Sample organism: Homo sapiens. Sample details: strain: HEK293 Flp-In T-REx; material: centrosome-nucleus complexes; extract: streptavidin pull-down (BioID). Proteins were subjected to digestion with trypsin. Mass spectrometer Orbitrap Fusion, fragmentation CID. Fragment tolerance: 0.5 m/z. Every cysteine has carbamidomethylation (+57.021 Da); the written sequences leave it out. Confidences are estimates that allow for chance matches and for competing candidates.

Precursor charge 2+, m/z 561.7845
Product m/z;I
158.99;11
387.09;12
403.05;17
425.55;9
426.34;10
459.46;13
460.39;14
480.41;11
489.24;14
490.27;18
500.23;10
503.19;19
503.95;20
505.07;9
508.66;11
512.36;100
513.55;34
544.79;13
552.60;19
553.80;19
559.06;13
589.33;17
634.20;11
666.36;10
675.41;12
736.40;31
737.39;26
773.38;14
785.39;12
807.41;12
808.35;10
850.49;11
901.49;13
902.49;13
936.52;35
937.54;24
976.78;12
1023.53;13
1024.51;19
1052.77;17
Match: VSSLM[Oxidation]WEVR
Match confidence: 99%
Modifications: oxidation on M5
Theoretical neutral mass: 1121.5539 Da
Error: +0.5 ppm
Share of listed intensity explained: 33%
Backbone bonds with an ion: 4 of 8
Protein match: PH-interacting protein (PHIP, Q8WWQ0)
Residues: 1221-1229
Protein's organism: Homo sapiens
Residues the ladder does not order: S3-L4, W6-R9
Identified fragments:
158.99: imm. W
512.36: y8^2+
589.33: y4
736.40: y5
936.52: y7
937.54: y7 iso1
1023.53: y8